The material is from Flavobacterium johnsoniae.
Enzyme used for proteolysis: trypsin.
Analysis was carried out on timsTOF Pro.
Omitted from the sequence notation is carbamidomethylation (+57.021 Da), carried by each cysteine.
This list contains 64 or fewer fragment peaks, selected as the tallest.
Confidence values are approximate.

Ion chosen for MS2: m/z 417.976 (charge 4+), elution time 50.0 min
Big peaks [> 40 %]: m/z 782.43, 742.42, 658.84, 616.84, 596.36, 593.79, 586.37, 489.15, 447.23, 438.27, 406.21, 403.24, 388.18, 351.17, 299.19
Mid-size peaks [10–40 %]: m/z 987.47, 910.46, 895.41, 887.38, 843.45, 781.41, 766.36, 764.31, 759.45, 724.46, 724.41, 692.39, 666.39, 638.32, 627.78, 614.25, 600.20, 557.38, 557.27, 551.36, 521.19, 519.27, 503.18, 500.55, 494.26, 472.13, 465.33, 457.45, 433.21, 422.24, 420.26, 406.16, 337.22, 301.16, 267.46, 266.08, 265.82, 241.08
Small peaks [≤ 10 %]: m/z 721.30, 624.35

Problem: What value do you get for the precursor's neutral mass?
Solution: It is 1667.875 Da, since (m/z − 1.00728) × 4 gives that value.

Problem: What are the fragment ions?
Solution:
ion	m/z
y3 +KYK	438.27
y4 +L	551.36
y5 +D	666.39
y6 +D	781.41
y7 +E	910.46
y9²⁺ +FE	593.79
b6	759.45
y3-H2O	420.26
b3-H2O	337.22
b4-H2O	465.33
b6-NH3	742.42
EEDD internal	489.15
FEED internal	521.19

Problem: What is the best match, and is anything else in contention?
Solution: QILKFEEDDLKYK
Estimated probability: 99%
Close rivals: none in contention